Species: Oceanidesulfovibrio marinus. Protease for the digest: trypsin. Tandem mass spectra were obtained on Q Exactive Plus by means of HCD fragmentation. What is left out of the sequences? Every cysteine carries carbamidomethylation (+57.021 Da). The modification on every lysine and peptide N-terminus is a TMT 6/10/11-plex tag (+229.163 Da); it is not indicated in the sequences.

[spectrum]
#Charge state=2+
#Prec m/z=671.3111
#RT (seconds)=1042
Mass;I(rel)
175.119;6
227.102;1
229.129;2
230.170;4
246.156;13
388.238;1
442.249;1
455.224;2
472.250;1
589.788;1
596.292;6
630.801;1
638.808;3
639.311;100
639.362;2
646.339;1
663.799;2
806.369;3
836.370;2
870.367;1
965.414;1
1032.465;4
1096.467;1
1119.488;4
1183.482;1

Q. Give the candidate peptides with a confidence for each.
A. M[Oxidation]EGFCPEAR
P(correct): 99%

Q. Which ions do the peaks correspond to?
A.
y1 175.119
y2-NH3 229.129
cleaved tag 230.170
y2 246.156
b2-CH4SO 442.249
y4-NH3 455.224
y4 472.250
precursor-CH4SO++ 639.311
b4-CH4SO 646.339
b5-CH4SO 806.369
y7 836.370
b5 870.367
y8 965.414
b7-CH4SO 1032.465
b7 1096.467

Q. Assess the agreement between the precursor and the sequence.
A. Using the theoretical m/z of 671.3101, one obtains an error of +1.5 ppm.

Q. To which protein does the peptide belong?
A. Acetolactate synthase (ilvB, A0ABX6NKT4), residues 299 to 307.

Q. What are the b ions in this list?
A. b5 and b7.

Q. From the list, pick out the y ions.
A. y1, y2, y4, y7 and y8.